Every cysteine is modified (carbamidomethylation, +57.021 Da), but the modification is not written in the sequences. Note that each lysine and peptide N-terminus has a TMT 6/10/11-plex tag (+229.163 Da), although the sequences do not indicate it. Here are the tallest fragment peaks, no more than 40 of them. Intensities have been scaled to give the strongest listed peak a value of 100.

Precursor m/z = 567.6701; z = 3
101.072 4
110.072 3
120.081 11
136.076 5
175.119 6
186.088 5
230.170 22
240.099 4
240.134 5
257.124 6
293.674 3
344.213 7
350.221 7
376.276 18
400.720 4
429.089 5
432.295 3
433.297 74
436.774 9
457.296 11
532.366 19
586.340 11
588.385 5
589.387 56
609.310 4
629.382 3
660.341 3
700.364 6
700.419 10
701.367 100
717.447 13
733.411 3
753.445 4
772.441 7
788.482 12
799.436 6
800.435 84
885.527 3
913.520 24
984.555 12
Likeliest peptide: NIEDVIAQGVGK
P(correct): 99%
Mods: only the fixed ones | Elemental formula: C69[13C]8H131N17[15N]2O23 | Monoisotopic mass: 1699.9874 Da | Mass error: +0.6 ppm | Explained intensity: 83%
Peaks accounted for: imm Q 101.072, internal QG 186.088, intact tag 230.170, internal AQG 257.124, b1 344.213, y1 376.276, y2 433.297, b2 457.296, y3 532.366, b3 586.340, y4 589.387, y5-NH3 700.419, b4 701.367, y5 717.447, a5 772.441, y6 788.482, b5 800.435, a6 885.527, b6 913.520, b7 984.555

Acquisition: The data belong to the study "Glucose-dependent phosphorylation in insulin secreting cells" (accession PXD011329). This sample is of Rattus norvegicus origin. The sample: strain: INS-1E; material: cell lysate; medium: Krebs-Ringer bicarbonate HEPES buffer; multiplexed conditions: high glucose 16.7 mM and low glucose 2.5 mM at 5, 30 and 60 min. Digestion was done with trypsin. For these measurements the instrument was LTQ Orbitrap Elite.